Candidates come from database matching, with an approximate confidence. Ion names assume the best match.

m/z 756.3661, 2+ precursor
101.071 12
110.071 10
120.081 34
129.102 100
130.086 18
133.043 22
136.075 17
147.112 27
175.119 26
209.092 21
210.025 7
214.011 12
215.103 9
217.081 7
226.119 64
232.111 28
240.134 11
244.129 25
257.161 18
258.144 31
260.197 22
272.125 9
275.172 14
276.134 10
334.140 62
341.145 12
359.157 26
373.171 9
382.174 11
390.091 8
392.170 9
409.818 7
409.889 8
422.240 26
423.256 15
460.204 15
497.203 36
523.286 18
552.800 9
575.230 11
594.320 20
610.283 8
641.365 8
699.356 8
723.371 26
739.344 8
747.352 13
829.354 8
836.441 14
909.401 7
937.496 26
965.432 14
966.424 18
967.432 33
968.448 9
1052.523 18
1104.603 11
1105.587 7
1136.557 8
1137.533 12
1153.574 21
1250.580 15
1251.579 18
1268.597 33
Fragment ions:
mz,ion
147.112,y1
275.172,y2
422.240,y3
523.286,y4
594.320,y5
723.371,y6
836.441,y7
937.496,y8
1052.523,y9
1153.574,y10
1268.597,y11
244.129,b2
359.157,b3
460.204,b4
575.230,b5
129.102,y1-H2O
130.086,y1-NH3
257.161,y2-H2O
258.144,y2-NH3
1136.557,y10-NH3
1250.580,y11-H2O
1251.579,y11-NH3
226.119,b2-H2O
341.145,b3-H2O
610.283,b11-H2O^2+
747.352,precursor-H2O^2+
217.081,int(DT)
276.134,int(FQ)
101.071,imm. Q
120.081,imm. F
Assignment: DKDTDTIEATFQK
Confidence: 99%
Modifications: none
Calculated monoisotopic mass: 1510.7151 Da
Mass error: +1.7 ppm
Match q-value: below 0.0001
Observed mass: 1510.718 Da
Residues the ladder does not order: D1-K2

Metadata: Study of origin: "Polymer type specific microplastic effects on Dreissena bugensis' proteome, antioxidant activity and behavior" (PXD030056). Sample from Dreissena rostriformis bugensis. Digested with trypsin. Spectrometer: Q Exactive HF-X.